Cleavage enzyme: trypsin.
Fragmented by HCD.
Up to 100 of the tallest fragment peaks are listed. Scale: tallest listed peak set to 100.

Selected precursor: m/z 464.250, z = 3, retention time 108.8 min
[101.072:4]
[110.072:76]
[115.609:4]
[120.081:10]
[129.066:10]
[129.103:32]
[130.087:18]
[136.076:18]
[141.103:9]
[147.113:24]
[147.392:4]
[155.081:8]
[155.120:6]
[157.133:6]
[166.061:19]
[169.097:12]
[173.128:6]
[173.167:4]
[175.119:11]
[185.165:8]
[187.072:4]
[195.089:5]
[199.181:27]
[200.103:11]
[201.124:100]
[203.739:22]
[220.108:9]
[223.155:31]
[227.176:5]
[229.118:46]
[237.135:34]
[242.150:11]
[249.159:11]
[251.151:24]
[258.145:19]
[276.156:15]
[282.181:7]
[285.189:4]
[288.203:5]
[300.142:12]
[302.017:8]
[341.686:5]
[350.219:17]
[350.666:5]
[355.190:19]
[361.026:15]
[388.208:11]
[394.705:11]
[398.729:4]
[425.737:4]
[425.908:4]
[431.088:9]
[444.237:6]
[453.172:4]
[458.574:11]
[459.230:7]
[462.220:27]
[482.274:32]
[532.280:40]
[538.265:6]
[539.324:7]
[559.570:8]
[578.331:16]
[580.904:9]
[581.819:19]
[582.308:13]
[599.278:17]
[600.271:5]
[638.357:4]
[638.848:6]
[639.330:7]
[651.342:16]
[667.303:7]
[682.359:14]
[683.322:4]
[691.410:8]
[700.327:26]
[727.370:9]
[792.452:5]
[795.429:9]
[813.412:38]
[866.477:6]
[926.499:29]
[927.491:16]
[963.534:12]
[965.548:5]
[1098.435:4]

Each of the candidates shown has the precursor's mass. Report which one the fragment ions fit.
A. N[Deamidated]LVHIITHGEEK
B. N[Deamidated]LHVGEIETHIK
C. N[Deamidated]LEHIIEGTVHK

A fits best.

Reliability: 98%
Interpreted peaks:
- 147.11: y(1)+
- 276.16: y(2)+
- 462.22: y(4)+
- 599.28: y(5)+
- 300.14: y(5)++
- 700.33: y(6)+
- 350.67: y(6)++
- 813.41: y(7)+
- 926.50: y(8)+
- 532.28: y(9)++
- 355.19: y(9)+++
- 581.82: y(10)++
- 638.36: y(11)++
- 425.91: y(11)+++
- 229.12: b(2)+
- 578.33: b(5)+
- 691.41: b(6)+
- 129.10: y(1)-H2O+
- 130.09: y(1)-NH3+
- 258.15: y(2)-H2O+
- 201.12: a(2)+
- 458.57: parent-NH3+++
- 187.07: GE internal
- 195.09: HG internal
- 199.18: II-CO internal
- 223.16: HI-CO internal
- 227.18: II internal
- 237.14: VH internal
- 251.15: HI internal
- 350.22: LVH internal
- 453.17: HGEE internal
- 110.07: imm. H